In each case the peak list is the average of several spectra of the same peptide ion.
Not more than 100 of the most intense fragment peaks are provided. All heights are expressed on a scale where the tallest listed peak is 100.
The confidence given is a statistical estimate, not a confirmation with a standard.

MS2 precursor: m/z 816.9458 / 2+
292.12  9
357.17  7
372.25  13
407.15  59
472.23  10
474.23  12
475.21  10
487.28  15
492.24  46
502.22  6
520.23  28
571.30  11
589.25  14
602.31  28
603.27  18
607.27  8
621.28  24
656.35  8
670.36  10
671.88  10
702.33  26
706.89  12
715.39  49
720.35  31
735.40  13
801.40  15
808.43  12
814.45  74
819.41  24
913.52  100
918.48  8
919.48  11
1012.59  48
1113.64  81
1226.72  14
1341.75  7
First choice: YGADITVVVIDDKPK - high
Modified residues: none
Molecular formula: C74H121N17O24
Calculated mass: 1631.8770 Da
Intensity explained: 89%
Bonds covered: 12 of 14
Peak labels: 292.12 (b3), 357.17 (internal-GADI), 372.25 (y3), 407.15 (b4), 472.23 (internal-IDDK), 487.28 (y4), 492.24 (a5), 502.22 (b5-H2O), 520.23 (b5), 602.31 (y5), 603.27 (b6-H2O), 621.28 (b6), 702.33 (b7-H2O), 706.89 (y13^2), 715.39 (y6), 720.35 (b7), 735.40 (y14^2), 801.40 (b8-H2O), 808.43 (precursor-NH3^2), 814.45 (y7), 819.41 (b8), 913.52 (y8), 918.48 (b9), 1012.59 (y9), 1113.64 (y10), 1226.72 (y11), 1341.75 (y12)

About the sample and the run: Source organism: Zea mays. Precursors were fragmented using CID.